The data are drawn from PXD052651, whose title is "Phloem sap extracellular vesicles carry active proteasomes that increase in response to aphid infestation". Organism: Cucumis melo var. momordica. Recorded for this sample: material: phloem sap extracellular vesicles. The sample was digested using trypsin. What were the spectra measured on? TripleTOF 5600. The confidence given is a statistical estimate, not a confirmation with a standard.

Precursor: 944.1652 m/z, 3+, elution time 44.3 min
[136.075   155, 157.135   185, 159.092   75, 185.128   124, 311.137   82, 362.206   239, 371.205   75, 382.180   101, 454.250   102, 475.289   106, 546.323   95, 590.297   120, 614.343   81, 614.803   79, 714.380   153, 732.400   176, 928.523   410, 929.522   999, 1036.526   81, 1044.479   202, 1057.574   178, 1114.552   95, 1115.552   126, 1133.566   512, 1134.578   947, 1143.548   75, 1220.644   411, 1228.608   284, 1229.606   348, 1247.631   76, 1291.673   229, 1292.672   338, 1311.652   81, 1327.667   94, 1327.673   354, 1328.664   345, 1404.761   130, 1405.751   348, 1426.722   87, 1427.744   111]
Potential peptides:
  AIADKISNWDNVVLAYEPVWAIGTGK: very high, 99%
Precursor error: +1.3 ppm
Intensity explained: 59%
Backbone bonds with an ion: 13 of 25
Protein: Triosephosphate isomerase, cytosolic (E5676_scaffold83G00620, A0A5A7TEK6)
Position in protein: 142-167
Species: Cucumis melo
Neutral mass: 2829.474 Da
Residues whose order the peaks leave open: A1-I2, A3-D10, P18-V19, G23-K26
Matched peaks: Y immonium (136.075); a2 (157.135); W immonium (159.092); b2 (185.128); y4 (362.206); internal-PVWA (454.250); y5 (475.289); y6 (546.323); b11++ (614.803); y7-H2O (714.380); y7 (732.400); y9 (928.523); y10 (1057.574); b10 (1114.552); b10 M+1 (1115.552); b20-NH3++ (1134.578); y11 (1220.644); b11 (1228.608); b11 M+1 (1229.606); y12 (1291.673); y12 M+1 (1292.672); b12 (1327.667); y13 (1404.761); b13 (1426.722)